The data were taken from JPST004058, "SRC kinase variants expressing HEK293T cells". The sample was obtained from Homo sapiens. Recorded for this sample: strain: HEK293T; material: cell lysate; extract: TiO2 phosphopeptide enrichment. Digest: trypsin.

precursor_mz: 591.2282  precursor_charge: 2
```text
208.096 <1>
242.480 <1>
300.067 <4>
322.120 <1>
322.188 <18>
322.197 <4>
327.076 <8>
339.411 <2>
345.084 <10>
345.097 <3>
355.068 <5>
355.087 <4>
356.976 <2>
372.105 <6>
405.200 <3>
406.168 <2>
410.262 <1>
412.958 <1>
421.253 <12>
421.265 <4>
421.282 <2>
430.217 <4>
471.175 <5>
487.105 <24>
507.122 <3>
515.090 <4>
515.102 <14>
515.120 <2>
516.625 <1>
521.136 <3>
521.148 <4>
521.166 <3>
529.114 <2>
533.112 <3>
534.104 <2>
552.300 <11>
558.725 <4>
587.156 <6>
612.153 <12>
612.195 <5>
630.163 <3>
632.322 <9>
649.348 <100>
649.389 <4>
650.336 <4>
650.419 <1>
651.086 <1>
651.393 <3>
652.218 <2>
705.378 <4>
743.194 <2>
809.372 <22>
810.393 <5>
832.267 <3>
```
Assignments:
- 322.188: y2
- 421.253: y3
- 552.300: y4
- 649.348: y5
- 809.372: y6
- 405.200: y6++
- 533.112: b3
- 630.163: b4
- 632.322: y5-NH3
- 355.068: b2-H2O
- 515.102: b3-H2O
- 612.153: b4-H2O
- 743.194: b5-H2O
- 345.084: a2
Top candidate: EY(ph)C(cam)PMVFR
Match confidence: confident
Chemical formula: C49H73N12O16PS2; Monoisotopic mass: 1180.4447 Da; Share of listed intensity explained: 60%; Bonds covered: 5 of 7; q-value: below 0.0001